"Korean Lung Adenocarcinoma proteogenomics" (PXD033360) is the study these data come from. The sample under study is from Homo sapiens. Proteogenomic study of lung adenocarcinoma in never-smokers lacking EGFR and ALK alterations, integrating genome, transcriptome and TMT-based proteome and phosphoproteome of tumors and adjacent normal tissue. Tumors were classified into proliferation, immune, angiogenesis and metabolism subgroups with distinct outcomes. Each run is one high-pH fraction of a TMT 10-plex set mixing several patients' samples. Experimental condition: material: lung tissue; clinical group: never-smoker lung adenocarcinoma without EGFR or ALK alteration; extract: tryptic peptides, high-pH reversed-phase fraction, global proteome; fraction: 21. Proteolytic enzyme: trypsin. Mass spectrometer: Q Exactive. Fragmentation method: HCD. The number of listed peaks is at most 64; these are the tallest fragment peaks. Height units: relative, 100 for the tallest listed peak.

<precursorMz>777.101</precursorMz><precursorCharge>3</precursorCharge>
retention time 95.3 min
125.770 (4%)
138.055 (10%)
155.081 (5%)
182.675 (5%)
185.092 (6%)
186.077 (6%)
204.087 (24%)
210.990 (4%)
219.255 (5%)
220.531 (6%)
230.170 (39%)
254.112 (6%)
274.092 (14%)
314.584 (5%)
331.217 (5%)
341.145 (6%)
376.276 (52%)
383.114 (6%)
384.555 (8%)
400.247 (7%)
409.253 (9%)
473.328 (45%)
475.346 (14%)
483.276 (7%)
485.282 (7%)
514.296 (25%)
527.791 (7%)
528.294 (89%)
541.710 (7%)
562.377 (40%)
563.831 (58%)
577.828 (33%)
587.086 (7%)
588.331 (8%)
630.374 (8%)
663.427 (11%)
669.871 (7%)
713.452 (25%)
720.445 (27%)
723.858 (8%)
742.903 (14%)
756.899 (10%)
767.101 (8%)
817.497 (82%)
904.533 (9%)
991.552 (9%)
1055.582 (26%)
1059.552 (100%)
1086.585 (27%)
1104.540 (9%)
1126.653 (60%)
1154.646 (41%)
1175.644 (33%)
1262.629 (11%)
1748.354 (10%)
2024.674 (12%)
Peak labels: internal GP (155.081), internal PS (185.092), cleaved tag (230.170), b1+ (331.217), y1+ (376.276), y6-H2O++ (400.247), y6++ (409.253), y2+ (475.346), b9++ (528.294), y3+ (562.377), b10++ (577.828), y10++ (588.331), y4+ (663.427), b12++ (669.871), y5+ (720.445), b14++ (756.899), y6+ (817.497), y7+ (904.533), y8+ (991.552), b9+ (1055.582), a10+ (1126.653), b10+ (1154.646), y10+ (1175.644)
What it could be:
- (tmt)-TQGR(me)GGPASVPSSSPGTSVK(tmt), probability 80%